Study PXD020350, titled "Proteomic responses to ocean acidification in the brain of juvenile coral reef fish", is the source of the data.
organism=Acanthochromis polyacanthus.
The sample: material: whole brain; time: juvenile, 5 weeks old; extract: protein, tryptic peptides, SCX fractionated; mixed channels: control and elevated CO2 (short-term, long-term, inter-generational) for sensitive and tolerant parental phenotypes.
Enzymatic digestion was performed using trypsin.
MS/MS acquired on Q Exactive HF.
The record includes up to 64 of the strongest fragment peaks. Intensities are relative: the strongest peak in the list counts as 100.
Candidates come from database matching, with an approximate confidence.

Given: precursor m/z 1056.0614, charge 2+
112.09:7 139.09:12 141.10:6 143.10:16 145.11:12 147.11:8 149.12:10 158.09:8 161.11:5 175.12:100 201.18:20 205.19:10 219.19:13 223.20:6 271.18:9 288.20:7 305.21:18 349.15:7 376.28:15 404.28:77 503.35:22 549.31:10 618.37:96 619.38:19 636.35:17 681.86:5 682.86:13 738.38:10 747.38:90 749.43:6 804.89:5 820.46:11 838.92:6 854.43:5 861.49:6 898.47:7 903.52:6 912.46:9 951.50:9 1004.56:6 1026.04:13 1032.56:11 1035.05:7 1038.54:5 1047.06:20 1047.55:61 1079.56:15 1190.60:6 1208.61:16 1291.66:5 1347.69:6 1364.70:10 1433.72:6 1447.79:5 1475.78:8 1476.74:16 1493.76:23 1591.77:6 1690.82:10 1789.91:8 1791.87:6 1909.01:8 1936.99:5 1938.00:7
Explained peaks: 175.12 y1 +R | 288.20 y2 +I | 549.31 y5 +GGF | 636.35 y6 +S | 749.43 y7 +I | 820.46 y8 +A | 951.50 y9 +M | 1079.56 y10 +Q | 1208.61 y11 +E | 1364.70 y12 +R | 682.86 y12²⁺ | 1493.76 y13 +E | 747.38 y13²⁺ | 804.89 y14²⁺ +D | 854.43 y15²⁺ +V | 404.28 b1 +(itraq8)-V | 503.35 b2 +V | 618.37 b3 +D | 903.52 b5 +ER | 1032.56 b6 +E | 1291.66 b8 +QM | 681.86 b9²⁺ +A | 1475.78 b10 +I | 838.92 b13²⁺ +SGG | 912.46 b14²⁺ +F | 1936.99 b15 +I | 158.09 y1-NH3 | 271.18 y2-NH3 | 1190.60 y11-H2O | 1347.69 y12-NH3 | 1476.74 y13-NH3 | 738.38 y13-H2O²⁺ | 1690.82 y15-NH3 | 376.28 a1 | 1004.56 a6 | 1447.79 a10 | 1909.01 a15 | 1047.06 precursor-H2O²⁺ | 1047.55 precursor-NH3²⁺ | 349.15 int(SGGF) | 112.09 immonium R-NH3 | 305.21 intact tag | 1938.00 b15 isotope
Proposed peptide: (itraq8)-VVDEREQMAISGGFIR [0.99]
Modified residues: an iTRAQ 8-plex tag on the N-terminus
Molecular formula: C84[13C]7H151N26[15N]O28S
Calculated mass: 2110.1148 Da
Matched intensity: 80%
Bond coverage: 14 of 15
Residues whose order the peaks leave open: none